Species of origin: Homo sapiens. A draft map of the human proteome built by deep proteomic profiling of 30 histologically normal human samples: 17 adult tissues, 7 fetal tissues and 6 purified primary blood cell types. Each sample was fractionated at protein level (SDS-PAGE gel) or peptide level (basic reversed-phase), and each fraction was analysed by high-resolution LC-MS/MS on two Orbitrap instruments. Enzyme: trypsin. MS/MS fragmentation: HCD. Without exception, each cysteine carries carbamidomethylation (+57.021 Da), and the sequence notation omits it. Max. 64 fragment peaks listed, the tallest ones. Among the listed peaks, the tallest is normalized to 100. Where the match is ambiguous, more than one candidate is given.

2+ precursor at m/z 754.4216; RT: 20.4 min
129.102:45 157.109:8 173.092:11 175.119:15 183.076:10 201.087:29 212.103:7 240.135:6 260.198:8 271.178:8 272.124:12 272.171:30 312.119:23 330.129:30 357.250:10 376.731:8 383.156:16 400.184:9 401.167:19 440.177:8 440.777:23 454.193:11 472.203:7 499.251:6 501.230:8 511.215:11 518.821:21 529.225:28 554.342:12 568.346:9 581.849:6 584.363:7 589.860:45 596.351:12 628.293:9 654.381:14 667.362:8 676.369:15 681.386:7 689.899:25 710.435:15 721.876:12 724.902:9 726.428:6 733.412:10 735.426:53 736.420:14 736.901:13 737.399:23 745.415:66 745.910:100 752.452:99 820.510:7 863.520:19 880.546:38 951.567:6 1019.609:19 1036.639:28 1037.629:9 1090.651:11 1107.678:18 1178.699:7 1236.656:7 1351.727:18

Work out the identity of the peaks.
157.109	y1-H2O
173.092	a2
175.119	y1
183.076	b2-H2O
201.087	b2
272.124	int. AEA
272.171	y2
312.119	b3-H2O
330.129	b3
376.731	y7 2+
383.156	b4-H2O
401.167	b4
440.777	y8 2+
454.193	b5-H2O
472.203	b5
501.230	a6
511.215	b6-H2O
518.821	y10 2+
529.225	b6
554.342	y11 2+
584.363	y5
589.860	y12 2+
628.293	b7
654.381	y13 2+
667.362	b14 2+
681.386	y14-NH3 2+
689.899	y14 2+
735.426	y7-NH3
745.415	prec-H2O 2+
745.910	prec-NH3 2+
752.452	y7
863.520	y8-NH3
880.546	y8
1019.609	y10-NH3
1036.639	y10
1090.651	y11-NH3
1107.678	y11

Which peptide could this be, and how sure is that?
EAEAAGVKPAGVRPR (high)